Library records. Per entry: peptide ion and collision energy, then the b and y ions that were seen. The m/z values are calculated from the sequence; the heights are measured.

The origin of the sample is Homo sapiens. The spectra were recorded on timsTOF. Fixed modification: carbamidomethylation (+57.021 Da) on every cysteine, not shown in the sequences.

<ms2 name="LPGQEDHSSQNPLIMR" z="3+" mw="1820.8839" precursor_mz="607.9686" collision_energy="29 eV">
<Mz>306.1594 389.1799 419.2435 525.2667 532.3276 591.8060 597.2627 629.3803 645.7891 649.3195 713.8408 743.4233 806.3808 854.9072 951.4166 958.5139 1045.5459</Mz>
<relInt>38 54 45 30 56 58 100 33 87 51 40 50 40 35 11 32 46</relInt>
<label>"y2" "b7++" "y3" "b5" "y4" "y10++" "b11++" "y5" "b12++" "y11++" "y12++" "y6" "y14++" "y15++" "b9" "y8" "y9"</label>
</ms2>

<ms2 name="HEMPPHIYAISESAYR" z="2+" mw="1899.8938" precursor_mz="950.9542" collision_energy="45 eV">
<Mz>267.1088 398.1493 712.3260 896.4472 1059.5105 1076.4982 1503.7590</Mz>
<relInt>60 61 100 20 76 61 20</relInt>
<label>"b2" "b3" "y6" "y8" "y9" "b9" "y13"</label>
</ms2>

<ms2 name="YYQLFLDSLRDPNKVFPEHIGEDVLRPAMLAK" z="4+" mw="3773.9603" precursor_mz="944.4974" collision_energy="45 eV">
<Mz>455.1925 568.2766 630.3643 715.3450 775.4296 828.4291 888.4773 943.4560 962.0115 998.6179 1000.5175 1242.6875 1299.7090 1412.7930 1416.7631</Mz>
<relInt>100 58 57 52 65 70 80 83 87 43 73 12 59 69 11</relInt>
<label>"b3" "b4" "y6" "b5" "y14++" "b6" "y16++" "b7" "y17++" "y9" "b16++" "y11" "y12" "y13" "y25++"</label>
</ms2>

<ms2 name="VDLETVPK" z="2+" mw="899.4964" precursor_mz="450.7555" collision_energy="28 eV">
<Mz>244.1656 343.2340 444.2816 558.2770 573.3243 657.3454 686.4083 801.4352</Mz>
<relInt>26 28 5 23 17 21 23 100</relInt>
<label>"y2" "y3" "y4" "b5" "y5" "b6" "y6" "y7"</label>
</ms2>

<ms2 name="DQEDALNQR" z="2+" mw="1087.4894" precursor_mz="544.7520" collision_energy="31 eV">
<Mz>244.0928 417.2205 530.3045 601.3416 716.3686 845.4112</Mz>
<relInt>28 100 78 35 62 76</relInt>
<label>"b2" "y3" "y4" "y5" "y6" "y7"</label>
</ms2>

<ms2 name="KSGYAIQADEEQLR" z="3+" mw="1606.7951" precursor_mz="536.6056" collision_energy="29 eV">
<Mz>310.6738 416.2616 507.2562 545.3042 620.3402 668.3306 674.3468 748.3988 789.3737 819.4359 860.4108 988.4694</Mz>
<relInt>45 25 39 65 39 100 34 17 96 28 52 38</relInt>
<label>"b6++" "y3" "b5" "y4" "b6" "y11++" "y5" "b7" "y6" "b8" "y7" "y8"</label>
</ms2>